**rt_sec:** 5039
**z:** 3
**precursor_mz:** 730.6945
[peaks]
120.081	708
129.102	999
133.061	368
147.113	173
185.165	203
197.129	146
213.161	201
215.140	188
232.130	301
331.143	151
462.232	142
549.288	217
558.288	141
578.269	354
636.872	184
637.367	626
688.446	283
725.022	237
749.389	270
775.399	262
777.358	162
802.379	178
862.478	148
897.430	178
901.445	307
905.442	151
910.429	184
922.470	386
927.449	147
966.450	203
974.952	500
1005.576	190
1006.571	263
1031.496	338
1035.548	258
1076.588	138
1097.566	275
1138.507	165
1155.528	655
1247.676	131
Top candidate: none found
Precursor neutral mass: 2189.062 Da

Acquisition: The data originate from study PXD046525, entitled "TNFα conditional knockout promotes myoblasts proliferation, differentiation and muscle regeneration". The sample analysed here came from Mus musculus. Recorded for this sample: material: primary myoblasts; genotype: floxed control (Tnf flox); time: 2 days differentiation; extract: nuclear protein fraction. The digestion used trypsin. Setup: Orbitrap Exploris 480, HCD.